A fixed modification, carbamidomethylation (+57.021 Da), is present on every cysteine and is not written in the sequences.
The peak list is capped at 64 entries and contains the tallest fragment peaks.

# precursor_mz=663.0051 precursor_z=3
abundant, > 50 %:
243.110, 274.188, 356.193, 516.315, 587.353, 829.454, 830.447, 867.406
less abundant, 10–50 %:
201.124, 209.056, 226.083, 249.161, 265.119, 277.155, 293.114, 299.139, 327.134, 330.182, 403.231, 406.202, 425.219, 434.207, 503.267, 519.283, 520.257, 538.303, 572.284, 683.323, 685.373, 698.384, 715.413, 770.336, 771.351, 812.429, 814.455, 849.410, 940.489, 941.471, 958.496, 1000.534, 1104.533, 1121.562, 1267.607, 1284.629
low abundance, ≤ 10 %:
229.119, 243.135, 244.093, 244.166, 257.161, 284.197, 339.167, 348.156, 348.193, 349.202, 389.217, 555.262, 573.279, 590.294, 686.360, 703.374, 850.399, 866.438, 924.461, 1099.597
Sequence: NQIFSIYYENQALEVR (99%)
Mods: none
Calculated mass: 1985.9847 Da
Precursor error: +4.4 ppm
Matched intensity: 73%
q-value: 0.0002
Neutral mass: 1985.993 Da
Order not fixed by the main ion series: N1-Q2, V15-R16
Fragment ions:
  274.188 y2
  403.231 y3
  516.315 y4
  587.353 y5
  715.413 y6
  829.454 y7
  958.496 y8
  1121.562 y9
  1284.629 y10
  243.110 b2
  356.193 b3
  503.267 b4
  590.294 b5
  703.374 b6
  866.438 b7
  257.161 y2-NH3
  698.384 y6-NH3
  349.202 y6-H2O^2
  812.429 y7-NH3
  940.489 y8-H2O
  941.471 y8-NH3
  1104.533 y9-NH3
  1267.607 y10-NH3
  226.083 b2-NH3
  339.167 b3-NH3
  572.284 b5-H2O
  685.373 b6-H2O
  686.360 b6-NH3
  849.410 b7-NH3
  201.124 int SI
  229.119 int EV
  243.135 int LE
  244.093 int EN
  249.161 int IY-CO
  265.119 int YE-CO
  277.155 int IY
  293.114 int YE
  299.139 int YY-CO
  327.134 int YY
  330.182 int IFS-H2O
  348.193 int IFS
  389.217 int QIF

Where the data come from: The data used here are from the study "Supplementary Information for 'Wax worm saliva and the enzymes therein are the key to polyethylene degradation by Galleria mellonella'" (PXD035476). The sample was sourced from Galleria mellonella. Experimental condition: material: saliva; time: larva; medium: beeswax. Enzyme used for proteolysis: trypsin. The data come from Q Exactive HF.